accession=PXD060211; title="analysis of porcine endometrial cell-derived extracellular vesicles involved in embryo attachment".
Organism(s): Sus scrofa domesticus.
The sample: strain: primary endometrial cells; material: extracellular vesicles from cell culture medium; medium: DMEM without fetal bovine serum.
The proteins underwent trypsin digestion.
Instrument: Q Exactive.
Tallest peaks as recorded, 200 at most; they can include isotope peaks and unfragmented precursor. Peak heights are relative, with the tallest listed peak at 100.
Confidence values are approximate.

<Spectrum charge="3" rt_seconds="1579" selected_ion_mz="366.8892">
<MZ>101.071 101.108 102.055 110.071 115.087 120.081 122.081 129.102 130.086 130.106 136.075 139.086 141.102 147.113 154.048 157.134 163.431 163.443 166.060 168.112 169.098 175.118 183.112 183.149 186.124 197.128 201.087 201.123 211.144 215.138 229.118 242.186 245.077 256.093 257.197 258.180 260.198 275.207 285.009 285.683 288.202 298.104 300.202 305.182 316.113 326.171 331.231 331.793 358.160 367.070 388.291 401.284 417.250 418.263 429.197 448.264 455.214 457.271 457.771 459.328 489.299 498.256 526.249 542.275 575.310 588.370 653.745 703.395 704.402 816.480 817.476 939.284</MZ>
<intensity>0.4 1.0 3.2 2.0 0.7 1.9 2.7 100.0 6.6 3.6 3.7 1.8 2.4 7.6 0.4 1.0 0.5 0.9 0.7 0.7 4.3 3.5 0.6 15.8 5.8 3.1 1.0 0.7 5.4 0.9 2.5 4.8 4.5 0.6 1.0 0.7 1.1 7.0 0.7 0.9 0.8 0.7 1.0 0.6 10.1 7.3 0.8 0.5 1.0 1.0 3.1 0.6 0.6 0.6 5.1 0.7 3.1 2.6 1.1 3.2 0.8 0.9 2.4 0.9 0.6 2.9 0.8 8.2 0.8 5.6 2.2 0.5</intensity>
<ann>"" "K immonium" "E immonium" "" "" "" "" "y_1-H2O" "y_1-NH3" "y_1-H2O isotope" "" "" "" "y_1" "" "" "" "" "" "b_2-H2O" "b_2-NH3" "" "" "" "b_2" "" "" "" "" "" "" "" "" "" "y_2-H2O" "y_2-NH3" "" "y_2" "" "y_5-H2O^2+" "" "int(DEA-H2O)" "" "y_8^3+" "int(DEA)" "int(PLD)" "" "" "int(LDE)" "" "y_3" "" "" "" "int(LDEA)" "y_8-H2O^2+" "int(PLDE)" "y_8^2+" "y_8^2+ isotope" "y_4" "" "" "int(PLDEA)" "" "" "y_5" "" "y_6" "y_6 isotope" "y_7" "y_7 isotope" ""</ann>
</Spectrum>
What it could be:
- GKPLDEALKK (near certain, 99%)
Mods: none
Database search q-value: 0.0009
Precursor neutral mass: 1097.646 Da
Order not shown by the fragments: G1-K2